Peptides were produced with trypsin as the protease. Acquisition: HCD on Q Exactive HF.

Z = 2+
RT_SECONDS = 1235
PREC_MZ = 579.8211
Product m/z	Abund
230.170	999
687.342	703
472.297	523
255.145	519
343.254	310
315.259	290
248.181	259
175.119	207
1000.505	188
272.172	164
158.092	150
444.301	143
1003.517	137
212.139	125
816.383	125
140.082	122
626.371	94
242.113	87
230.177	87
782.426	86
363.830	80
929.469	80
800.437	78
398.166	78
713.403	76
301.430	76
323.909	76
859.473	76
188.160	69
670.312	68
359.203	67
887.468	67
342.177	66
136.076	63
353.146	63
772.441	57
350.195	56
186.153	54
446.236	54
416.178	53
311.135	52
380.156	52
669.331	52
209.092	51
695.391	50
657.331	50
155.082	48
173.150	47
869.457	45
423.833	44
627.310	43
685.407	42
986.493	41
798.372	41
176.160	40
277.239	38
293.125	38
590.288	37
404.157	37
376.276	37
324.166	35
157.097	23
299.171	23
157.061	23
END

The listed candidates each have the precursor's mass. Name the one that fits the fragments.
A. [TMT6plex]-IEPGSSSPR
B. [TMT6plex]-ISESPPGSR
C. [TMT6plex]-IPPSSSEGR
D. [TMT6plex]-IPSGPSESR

The peptide is [TMT6plex]-IEPGSSSPR (A).

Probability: 99%
Explained peaks: 155.08 is internal PG, 158.09 is y1-NH3, 175.12 is y1, 230.17 is cleaved tag, 242.11 is internal PGS, 255.15 is y2-NH3, 272.17 is y2, 315.26 is a1, 342.18 is y3-NH3, 343.25 is b1, 359.20 is y3, 416.18 is internal PGSSS, 444.30 is a2, 446.24 is y4, 472.30 is b2, 590.29 is y6, 626.37 is b4, 669.33 is y7-H2O, 670.31 is y7-NH3, 685.41 is a5, 687.34 is y7, 695.39 is b5-H2O, 713.40 is b5, 772.44 is a6, 782.43 is b6-H2O, 798.37 is y8-H2O, 800.44 is b6, 816.38 is y8, 859.47 is a7, 869.46 is b7-H2O, 887.47 is b7